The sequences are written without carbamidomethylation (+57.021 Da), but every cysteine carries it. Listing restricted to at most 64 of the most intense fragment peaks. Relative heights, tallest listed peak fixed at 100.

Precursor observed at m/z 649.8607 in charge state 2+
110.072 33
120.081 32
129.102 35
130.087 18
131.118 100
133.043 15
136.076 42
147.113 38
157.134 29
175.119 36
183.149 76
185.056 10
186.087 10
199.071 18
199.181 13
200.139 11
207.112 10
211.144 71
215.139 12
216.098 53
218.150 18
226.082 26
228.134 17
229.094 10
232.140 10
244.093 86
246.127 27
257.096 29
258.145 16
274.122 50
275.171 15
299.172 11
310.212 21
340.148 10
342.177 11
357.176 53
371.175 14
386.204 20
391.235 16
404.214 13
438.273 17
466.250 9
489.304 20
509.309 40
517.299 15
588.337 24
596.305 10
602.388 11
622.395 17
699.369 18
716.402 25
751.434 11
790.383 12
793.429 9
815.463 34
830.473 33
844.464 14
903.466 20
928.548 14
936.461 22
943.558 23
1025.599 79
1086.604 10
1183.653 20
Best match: ICPLVQAIEQK
Chance of being right: 99%
Modifications: only the fixed ones | Error: +0.3 ppm | Matched intensity: 34% | Bonds covered: 8 of 10 | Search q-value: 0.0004 | Precursor neutral mass: 1297.707 Da
Assignments: y1-H2O 129.102, y1-NH3 130.087, C(cam) immonium 133.043, y1 147.113, a2 246.127, y2-NH3 258.145, b2 274.122, y2 275.171, int(VQA) 299.172, int(PLV) 310.212, b3 371.175, y3-H2O 386.204, y3 404.214, int(PLVQ) 438.273, b4-H2O 466.250, int(PLVQA) 509.309, y4 517.299, y5 588.337, int(PLVQAI) 622.395, y6-NH3 699.369, y7 815.463, y8 928.548, y9 1025.599

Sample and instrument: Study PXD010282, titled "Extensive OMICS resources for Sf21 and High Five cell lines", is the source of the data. Species in the dataset: Spodoptera frugiperda and Trichoplusia ni. Sample conditions: strain: Sf21; material: cells; extract: tryptic peptides, high pH reversed-phase prefractionated; method: MaxQuant Andromeda peak list, HCD FTMS. The protein sample was treated with trypsin for digestion. The peak lists were processed by MaxQuant, which moves fragments of known charge to their 1+ m/z.